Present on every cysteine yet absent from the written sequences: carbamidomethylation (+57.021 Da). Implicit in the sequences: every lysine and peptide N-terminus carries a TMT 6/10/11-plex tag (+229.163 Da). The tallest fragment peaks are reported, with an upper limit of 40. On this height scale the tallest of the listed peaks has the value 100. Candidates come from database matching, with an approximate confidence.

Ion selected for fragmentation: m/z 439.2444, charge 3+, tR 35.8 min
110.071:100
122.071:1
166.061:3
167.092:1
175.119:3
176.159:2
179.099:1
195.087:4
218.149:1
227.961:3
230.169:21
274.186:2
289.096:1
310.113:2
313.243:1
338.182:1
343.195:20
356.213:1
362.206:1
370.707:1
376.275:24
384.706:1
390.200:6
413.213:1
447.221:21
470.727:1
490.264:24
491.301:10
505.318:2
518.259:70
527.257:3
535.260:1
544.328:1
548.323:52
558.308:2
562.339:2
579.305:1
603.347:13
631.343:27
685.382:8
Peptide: CGAIHGDK
ID confidence: 99%
Mods: only the fixed ones
Formula: C50[13C]8H96N14[15N]2O16S
Calculated monoisotopic mass: 1314.7120 Da
Precursor mass error: -0.5 ppm
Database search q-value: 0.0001
Measured neutral mass: 1314.711 Da
Order not fixed by the main ion series: none
Peak identities: 110.071 (immonium H) | 167.092 (internal HG-CO) | 195.087 (internal HG) | 230.169 (cleaved tag) | 310.113 (internal HGD) | 343.195 (y4²⁺) | 362.206 (a1) | 376.275 (y1) | 384.706 (b5²⁺) | 390.200 (b1) | 413.213 (b6²⁺) | 447.221 (b2) | 470.727 (b7²⁺) | 490.264 (a3) | 491.301 (y2) | 518.259 (b3) | 548.323 (y3) | 603.347 (a4) | 631.343 (b4) | 685.382 (y4)

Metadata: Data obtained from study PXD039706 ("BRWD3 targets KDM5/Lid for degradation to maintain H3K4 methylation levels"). Derived from Drosophila melanogaster. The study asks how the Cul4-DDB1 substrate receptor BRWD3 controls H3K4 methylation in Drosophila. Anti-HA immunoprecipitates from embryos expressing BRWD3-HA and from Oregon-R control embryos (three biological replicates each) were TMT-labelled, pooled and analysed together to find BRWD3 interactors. Sample conditions: material: embryos; time: 18-24 h after egg laying; extract: anti-HA immunoprecipitation; mixed conditions: BRWD3-HA IP and Oregon-R control IP, 3 replicates each. The protease used was trypsin. Setup: Orbitrap Fusion, HCD.